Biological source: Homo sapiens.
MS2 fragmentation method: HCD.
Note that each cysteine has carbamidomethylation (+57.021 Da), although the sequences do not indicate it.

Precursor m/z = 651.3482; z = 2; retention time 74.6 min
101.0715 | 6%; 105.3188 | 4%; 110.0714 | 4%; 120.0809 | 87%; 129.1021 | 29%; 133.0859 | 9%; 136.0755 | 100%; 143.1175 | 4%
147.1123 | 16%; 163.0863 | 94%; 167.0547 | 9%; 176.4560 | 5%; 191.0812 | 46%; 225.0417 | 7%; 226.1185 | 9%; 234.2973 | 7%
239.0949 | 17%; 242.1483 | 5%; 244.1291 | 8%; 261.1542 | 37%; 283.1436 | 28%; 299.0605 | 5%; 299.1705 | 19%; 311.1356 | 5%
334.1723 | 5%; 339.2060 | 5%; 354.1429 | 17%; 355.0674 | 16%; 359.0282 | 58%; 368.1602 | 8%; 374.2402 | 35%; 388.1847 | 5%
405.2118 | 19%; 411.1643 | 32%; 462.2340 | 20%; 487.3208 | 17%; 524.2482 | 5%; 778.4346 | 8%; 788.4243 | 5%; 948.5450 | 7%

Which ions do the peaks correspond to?
147.1123 is y1+ +K, 261.1542 is y2+ +N, 374.2402 is y3+ +L, 487.3208 is y4+ +I, 778.4346 is y6+ +QY, 948.5450 is y8+ +GL, 191.0812 is b1+ +[Carbamyl]-F, 354.1429 is b2+ +Y, 411.1643 is b3+ +G, 524.2482 is b4+ +L, 129.1021 is y1-H2O+, 244.1291 is y2-NH3+, 163.0863 is a1+, 242.1483 is int. LQ, 299.1705 is int. GLQ, 334.1723 is int. YGL, 405.2118 is int. LQY, 462.2340 is int. YGLQ, 101.0715 is Q immonium, 120.0809 is F immonium, 136.0755 is Y immonium

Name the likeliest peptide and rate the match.
* [Carbamyl]-FYGLQYILNK: 0.99

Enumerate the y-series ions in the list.
y1, y2, y3, y4, y6 and y8.

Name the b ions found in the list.
b1, b2, b3 and b4.